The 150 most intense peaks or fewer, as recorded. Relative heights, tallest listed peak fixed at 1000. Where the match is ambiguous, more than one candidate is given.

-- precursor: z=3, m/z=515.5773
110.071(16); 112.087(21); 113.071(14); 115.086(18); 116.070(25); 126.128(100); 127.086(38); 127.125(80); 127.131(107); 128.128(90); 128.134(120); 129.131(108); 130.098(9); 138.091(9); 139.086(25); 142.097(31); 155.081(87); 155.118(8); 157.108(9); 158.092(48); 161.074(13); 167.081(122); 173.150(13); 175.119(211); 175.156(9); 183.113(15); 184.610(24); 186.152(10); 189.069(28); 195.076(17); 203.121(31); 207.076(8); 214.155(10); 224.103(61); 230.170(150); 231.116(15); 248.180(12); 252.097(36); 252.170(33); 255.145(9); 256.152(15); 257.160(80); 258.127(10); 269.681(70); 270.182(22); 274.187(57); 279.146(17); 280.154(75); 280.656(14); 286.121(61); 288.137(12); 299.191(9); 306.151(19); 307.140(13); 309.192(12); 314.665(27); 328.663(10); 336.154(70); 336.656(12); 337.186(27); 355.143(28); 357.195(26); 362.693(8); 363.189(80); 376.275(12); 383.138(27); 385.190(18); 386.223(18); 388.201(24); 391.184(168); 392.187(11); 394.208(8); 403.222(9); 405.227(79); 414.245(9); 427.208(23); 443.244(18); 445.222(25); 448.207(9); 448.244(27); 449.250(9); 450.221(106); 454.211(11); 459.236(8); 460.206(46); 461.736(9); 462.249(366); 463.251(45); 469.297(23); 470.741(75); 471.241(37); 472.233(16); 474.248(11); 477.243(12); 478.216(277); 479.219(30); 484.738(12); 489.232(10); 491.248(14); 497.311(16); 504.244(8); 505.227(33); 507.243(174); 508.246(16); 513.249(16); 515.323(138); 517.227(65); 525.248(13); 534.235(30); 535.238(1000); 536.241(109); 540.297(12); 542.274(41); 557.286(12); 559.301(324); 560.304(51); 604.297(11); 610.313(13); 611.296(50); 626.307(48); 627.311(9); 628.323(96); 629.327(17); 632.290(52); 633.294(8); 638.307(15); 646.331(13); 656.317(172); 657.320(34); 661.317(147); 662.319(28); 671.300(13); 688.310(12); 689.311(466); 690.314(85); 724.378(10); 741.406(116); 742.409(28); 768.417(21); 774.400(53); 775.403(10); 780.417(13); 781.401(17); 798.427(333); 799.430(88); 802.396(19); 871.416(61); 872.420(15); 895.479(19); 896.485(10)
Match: [TMT6plex]-NLT[Phospho]GDVC[Carbamidomethyl]AVMR
Match confidence: leaning
Other contenders: [TMT6plex]-NLT[Phospho]GDVC[Carbamidomethyl]AMVR (doubtful)
Two adjacent residues could be the other way round.
Neutral mass: 1543.710 Da
Identified fragments (top candidate): 175.119 = y1; 405.227 = y3; 203.121 = y3^2; 454.211 = y8^2; 638.307 = b3; 157.108 = y1-H2O; 158.092 = y1-NH3; 388.201 = y3-NH3; 459.236 = y4-NH3; 610.313 = a3; 112.087 = Imm-R-NH3; 230.170 = whole tag; 126.128 = reporter; 127.125 = reporter; 127.131 = reporter; 128.128 = reporter; 128.134 = reporter; 129.131 = reporter

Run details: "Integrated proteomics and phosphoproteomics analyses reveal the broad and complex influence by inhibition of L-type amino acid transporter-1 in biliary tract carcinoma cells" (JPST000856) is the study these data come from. Sample source (organism): Homo sapiens. Recorded for this sample: strain: HuCCT1; material: biliary tract cancer cells; extract: IMAC phosphopeptide enrichment. Proteolytic enzyme: trypsin. Analysis was carried out on Q Exactive.